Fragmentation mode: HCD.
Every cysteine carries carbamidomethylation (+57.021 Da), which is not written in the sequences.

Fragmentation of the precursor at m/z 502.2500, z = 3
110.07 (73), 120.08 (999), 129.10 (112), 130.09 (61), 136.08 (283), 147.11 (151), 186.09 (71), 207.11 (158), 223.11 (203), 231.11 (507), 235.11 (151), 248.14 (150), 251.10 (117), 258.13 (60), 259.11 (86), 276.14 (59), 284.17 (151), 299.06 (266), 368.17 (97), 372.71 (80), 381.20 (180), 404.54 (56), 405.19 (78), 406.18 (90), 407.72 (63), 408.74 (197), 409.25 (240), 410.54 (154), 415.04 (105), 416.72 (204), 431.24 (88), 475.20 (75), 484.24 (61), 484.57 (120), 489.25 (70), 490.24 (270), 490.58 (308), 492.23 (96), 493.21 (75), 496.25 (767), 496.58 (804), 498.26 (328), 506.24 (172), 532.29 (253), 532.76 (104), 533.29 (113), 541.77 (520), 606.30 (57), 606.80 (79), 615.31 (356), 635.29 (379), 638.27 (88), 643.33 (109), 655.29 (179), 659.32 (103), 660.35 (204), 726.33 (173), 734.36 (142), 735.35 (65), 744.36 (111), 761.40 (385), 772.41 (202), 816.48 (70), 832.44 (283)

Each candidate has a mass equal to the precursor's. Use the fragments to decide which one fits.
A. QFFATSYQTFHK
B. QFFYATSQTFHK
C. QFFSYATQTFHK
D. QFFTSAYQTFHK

Choice C (QFFSYATQTFHK).

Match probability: 99%
Peak annotations: 110.07 Imm-H, 120.08 Imm-F, 129.10 y1-H2O+, 130.09 y1-NH3+, 136.08 Imm-Y, 147.11 y1+, 207.11 int. FS-CO, 223.11 int. SY-CO, 235.11 int. FS, 248.14 a2+, 251.10 int. SY, 258.13 b2-H2O+, 259.11 b2-NH3+, 276.14 b2+, 284.17 y2+, 381.20 y6++, 406.18 b3-NH3+, 407.72 y7-H2O++, 410.54 y10+++, 416.72 y7++, 431.24 y3+, 489.25 y8-H2O++, 492.23 b4-H2O+, 493.21 b4-NH3+, 496.25 parent-H2O+++, 496.58 parent-H2O+++ 13C, 498.26 y8++, 532.29 y4+, 532.76 y9-H2O++, 541.77 y9++, 606.30 y10-H2O++, 606.80 y10-H2O++ 13C, 615.31 y10++, 643.33 y5-NH3+, 655.29 b5-H2O+, 660.35 y5+, 726.33 b6-H2O+, 761.40 y6+, 832.44 y7+